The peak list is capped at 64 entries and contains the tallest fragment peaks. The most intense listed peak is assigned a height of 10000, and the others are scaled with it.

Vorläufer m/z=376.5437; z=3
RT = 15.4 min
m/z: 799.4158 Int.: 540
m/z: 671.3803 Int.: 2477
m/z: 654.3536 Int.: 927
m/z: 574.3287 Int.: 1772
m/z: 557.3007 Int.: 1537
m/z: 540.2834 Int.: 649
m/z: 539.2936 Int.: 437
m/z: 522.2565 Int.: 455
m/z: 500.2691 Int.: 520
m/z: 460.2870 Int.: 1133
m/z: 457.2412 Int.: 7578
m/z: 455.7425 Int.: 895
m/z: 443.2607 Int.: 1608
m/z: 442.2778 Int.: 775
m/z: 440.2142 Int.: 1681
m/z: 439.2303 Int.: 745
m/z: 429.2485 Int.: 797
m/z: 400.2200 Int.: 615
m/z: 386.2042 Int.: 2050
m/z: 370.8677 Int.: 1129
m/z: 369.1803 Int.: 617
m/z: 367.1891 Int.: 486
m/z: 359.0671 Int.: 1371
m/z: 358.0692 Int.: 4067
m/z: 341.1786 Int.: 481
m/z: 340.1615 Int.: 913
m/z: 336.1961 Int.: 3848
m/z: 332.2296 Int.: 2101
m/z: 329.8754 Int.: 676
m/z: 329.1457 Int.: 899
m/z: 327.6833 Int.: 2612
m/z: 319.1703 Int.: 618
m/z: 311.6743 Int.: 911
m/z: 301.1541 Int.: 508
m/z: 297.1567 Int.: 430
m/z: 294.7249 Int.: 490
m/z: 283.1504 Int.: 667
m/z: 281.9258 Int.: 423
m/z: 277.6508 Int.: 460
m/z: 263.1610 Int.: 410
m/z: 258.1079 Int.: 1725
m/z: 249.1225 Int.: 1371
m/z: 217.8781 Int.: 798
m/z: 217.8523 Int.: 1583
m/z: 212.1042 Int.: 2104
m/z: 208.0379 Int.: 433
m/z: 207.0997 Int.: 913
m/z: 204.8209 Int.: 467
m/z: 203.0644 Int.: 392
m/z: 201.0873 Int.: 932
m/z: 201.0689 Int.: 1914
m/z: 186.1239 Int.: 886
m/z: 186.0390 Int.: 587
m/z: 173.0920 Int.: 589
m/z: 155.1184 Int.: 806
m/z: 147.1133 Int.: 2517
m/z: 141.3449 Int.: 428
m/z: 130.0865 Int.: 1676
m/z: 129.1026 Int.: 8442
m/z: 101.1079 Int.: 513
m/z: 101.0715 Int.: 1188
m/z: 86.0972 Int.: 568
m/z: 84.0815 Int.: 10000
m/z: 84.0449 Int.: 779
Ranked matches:
1. KAEGAPNQGKK [0.99]
Mods: none
Chemical formula: C47H82N16O16
Monoisotopic mass: 1126.6095 Da
Precursor mass error: -0.2 ppm
Bond coverage: 8 of 10
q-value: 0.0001
Protein: Ribosome-binding protein 1 (Rrbp1, Q99PL5)
Order not shown by the fragments: A2-E3, G9-K10
Interpreted peaks:
| m/z | ion |
|---|---|
| 84.0815 | imm. K-NH3 |
| 129.1026 | y1-H2O |
| 457.2412 | b5 |
| 336.1961 | y6^2 |
| 327.6833 | y6-NH3^2 |
| 147.1133 | y1 |
| 671.3803 | y6 |
| 212.1042 | int. PN |
| 332.2296 | y3 |
| 386.2042 | b4 |
| 574.3287 | y5 |
| 258.1079 | int. AEG |
| 440.2142 | b5-NH3 |
| 130.0865 | y1-NH3 |
| 443.2607 | y4-NH3 |
| 557.3007 | y5-NH3 |
| 101.0715 | imm. Q |
| 460.2870 | y4 |
| 370.8677 | precursor-NH3^3 |
| 201.0873 | int. AE |
| 654.3536 | y6-NH3 |
| 340.1615 | int. PNQ |
| 329.1457 | int. AEGA |
| 455.7425 | y9-H2O^2 |
| 186.1239 | int. GK |
| 429.2485 | a5 |
| 84.0449 | imm. E-H2O |
| 442.2778 | y4-H2O |
| 439.2303 | b5-H2O |
| 369.1803 | b4-NH3 |
| 400.2200 | y8^2 |
| 173.0920 | int. AE-CO |
| 500.2691 | y10^2 |
| 101.1079 | a1 |
| 277.6508 | b6^2 |

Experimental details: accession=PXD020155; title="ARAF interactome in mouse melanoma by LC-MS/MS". The biological source of the sample is Mus musculus. Conditions of this sample: strain: NRAS-mutated mouse melanoma cells; material: cultured melanoma cells; medium: HAM F-12 with 10% fetal bovine serum; extract: anti-ARAF immunoprecipitation, on-bead tryptic digest. Digestion of the proteins employed trypsin. The spectra come from Q Exactive HF-X, and fragmentation was by HCD.